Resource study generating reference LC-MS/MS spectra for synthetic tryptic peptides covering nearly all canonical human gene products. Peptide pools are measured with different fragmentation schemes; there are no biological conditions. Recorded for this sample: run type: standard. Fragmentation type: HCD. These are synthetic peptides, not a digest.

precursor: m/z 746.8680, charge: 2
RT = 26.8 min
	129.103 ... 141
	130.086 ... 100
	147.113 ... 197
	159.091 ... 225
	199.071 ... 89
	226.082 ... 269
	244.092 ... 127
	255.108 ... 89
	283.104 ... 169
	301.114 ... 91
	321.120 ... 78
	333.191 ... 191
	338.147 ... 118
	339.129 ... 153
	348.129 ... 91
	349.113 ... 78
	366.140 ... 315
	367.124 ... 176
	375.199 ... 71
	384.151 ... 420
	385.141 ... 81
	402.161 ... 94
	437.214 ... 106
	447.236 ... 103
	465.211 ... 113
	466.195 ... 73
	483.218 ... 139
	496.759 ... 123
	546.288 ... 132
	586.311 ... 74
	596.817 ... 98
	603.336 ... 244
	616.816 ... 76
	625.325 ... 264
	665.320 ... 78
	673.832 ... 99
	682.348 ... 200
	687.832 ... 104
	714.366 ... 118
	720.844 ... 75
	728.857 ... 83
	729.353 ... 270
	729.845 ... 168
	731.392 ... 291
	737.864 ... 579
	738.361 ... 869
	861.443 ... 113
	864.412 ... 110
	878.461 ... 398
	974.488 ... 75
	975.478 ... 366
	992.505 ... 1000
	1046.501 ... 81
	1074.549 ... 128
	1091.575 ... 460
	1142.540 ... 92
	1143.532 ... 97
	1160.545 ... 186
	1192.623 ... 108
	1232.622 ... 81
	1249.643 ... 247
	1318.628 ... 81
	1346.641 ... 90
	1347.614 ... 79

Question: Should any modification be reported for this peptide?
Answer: No, nothing to report.

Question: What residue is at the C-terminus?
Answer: K, lysine.

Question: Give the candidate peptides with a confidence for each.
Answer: ENGTVNFQRNWK, 99%

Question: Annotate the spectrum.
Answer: 129.103 y1-H2O; 130.086 y1-NH3; 147.113 y1; 159.091 W immonium; 226.082 b2-H2O; 244.092 b2; 283.104 b3-H2O; 301.114 b3; 333.191 y2; 384.151 b4-H2O; 402.161 b4; 447.236 y3; 483.218 b5-H2O; 496.759 y7^2; 546.288 y8^2; 586.311 y4-NH3; 596.817 y9^2; 603.336 y4; 616.816 y10-NH3^2; 625.325 y10^2; 673.832 y11-NH3^2; 682.348 y11^2; 714.366 y5-NH3; 731.392 y5; 737.864 p-H2O^2; 738.361 p-NH3^2; 861.443 y6-NH3; 878.461 y6; 975.478 y7-NH3; 992.505 y7; 1046.501 b9; 1074.549 y8-NH3; 1091.575 y8; 1142.540 b10-H2O; 1160.545 b10; 1192.623 y9; 1232.622 y10-NH3; 1249.643 y10

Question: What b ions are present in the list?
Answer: b2, b3, b4, b9 and b10.

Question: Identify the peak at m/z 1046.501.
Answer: m/z 1046.501 = b9; the first 9 residues (ENGTVNFQR), charge 1+.

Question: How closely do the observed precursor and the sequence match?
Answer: Since the calculated m/z is 746.8682, the error works out to -0.3 ppm.

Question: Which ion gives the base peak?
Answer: Peak m/z 992.505 -> y7: the last 7 residues (NFQRNWK), charge 1+.